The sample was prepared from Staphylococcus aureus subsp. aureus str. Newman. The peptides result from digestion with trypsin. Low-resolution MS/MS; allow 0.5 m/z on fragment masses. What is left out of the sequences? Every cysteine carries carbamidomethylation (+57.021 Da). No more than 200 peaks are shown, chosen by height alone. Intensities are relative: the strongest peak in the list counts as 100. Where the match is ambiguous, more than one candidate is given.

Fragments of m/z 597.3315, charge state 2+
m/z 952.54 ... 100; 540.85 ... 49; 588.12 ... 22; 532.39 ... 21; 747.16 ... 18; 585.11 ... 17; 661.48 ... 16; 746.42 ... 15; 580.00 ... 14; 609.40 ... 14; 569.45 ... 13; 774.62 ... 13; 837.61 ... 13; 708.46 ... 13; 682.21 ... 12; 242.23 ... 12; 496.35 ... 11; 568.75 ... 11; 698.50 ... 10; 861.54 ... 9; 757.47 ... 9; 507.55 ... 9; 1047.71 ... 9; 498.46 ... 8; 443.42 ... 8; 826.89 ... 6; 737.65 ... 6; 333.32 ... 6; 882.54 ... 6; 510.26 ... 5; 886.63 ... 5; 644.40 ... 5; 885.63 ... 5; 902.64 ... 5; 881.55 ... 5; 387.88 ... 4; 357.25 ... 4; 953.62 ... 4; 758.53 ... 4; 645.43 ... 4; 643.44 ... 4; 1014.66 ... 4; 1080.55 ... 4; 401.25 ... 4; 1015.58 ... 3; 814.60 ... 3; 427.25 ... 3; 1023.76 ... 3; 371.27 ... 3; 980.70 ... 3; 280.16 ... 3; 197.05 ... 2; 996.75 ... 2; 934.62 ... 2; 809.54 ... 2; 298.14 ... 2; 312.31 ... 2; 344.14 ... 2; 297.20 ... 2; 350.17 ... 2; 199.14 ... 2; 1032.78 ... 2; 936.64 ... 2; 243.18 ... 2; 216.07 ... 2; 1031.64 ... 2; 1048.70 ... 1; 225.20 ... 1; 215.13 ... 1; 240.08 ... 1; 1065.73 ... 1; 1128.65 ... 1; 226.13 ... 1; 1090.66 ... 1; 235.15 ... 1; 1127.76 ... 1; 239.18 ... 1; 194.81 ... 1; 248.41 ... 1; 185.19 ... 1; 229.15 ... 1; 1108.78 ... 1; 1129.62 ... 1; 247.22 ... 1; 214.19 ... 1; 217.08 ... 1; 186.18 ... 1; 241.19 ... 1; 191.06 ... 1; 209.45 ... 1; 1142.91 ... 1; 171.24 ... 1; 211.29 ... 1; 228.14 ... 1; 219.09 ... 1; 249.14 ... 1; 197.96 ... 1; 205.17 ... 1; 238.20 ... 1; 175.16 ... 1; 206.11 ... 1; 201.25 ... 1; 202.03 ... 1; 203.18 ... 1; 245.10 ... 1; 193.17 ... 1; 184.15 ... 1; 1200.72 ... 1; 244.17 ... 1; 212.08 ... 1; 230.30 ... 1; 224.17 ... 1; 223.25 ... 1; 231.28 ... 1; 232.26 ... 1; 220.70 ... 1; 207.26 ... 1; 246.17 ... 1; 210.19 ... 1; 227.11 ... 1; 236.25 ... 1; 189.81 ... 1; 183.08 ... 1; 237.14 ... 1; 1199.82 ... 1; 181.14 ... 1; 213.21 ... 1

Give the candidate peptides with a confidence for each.
  IKDEVLYWK 99%

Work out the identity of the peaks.
b2 242.23, y2 333.32, b3 357.25, y3 496.35, y8^2 540.85, y4 609.40, b6 698.50, y5 708.46, y6 837.61, b7 861.54, y7-H2O 934.62, y7 952.54, y7 M+1 953.62, b8 1047.71, b8 M+1 1048.70, y8 1080.55

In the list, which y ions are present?
y2, y3, y4, y5, y6, y7 and y8.

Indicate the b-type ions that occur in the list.
b2, b3, b6, b7 and b8.

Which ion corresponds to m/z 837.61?
The identity of the m/z 837.61 peak is y6: the last 6 residues (EVLYWK), charge 1+.

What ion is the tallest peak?
m/z 952.54 represents y7, namely the last 7 residues (DEVLYWK), charge 1+.